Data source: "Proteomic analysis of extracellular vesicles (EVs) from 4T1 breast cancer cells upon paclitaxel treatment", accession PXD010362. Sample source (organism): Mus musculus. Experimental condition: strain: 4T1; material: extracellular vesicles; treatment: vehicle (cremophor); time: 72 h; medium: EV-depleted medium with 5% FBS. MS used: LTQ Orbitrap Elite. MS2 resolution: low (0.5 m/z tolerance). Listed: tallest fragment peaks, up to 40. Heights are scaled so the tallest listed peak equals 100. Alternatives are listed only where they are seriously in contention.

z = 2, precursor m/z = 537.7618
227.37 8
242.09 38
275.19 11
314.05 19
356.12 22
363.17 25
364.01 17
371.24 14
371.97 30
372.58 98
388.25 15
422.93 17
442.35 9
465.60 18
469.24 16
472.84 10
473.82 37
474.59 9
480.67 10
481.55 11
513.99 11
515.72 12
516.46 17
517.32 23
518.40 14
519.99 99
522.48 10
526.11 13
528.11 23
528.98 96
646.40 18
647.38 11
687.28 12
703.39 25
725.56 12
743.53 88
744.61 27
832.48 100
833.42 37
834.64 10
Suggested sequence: [Ammonia-loss]-C[Carbamidomethyl]STPEEIKK (prob. 0.99)
Elemental formula: C45H75N11O17S | Theoretical neutral mass: 1073.5063 Da | Mass error: +2.5 ppm | Bonds covered: 6 of 8 | Species: Mus musculus
Labelled peaks:
mz,ion
275.19,y2
314.05,b3-H2O
371.24,y3-NH3
372.58,y6++
388.25,y3
422.93,y7++
517.32,y4
528.98,p-H2O++
646.40,y5
687.28,b6
743.53,y6
744.61,y6 M+1